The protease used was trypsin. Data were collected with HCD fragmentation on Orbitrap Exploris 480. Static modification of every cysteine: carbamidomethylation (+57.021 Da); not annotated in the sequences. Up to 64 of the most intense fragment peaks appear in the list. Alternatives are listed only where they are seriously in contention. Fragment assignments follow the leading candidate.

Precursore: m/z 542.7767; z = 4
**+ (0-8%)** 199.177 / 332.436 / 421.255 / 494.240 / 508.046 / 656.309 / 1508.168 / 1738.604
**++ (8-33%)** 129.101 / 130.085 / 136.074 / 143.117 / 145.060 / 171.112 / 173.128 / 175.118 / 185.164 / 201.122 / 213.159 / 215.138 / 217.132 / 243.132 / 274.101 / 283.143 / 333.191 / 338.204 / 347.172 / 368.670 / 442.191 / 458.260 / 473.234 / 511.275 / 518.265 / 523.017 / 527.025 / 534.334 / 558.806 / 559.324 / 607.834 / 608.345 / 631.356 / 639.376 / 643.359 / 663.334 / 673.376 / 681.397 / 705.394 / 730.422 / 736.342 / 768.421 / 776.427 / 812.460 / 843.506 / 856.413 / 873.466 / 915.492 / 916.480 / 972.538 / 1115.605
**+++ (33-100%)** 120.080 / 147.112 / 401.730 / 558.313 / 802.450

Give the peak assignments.
immonium F = 120.080 | y1-H2O = 129.101 | y1-NH3 = 130.085 | y1 = 147.112 | b3 = 347.172 | b6^2 = 368.670 | b7^2 = 442.191 | b4 = 494.240 | y9^2 = 558.313 | y10^2 = 607.834 | y5 = 639.376 | y11^2 = 643.359 | b6 = 736.342 | y6 = 768.421 | y7 = 915.492 | y9 = 1115.605

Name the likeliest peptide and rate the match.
{"KAM(ox)FQNM(ox)AVSLFEHELIK": "secure, 99%"}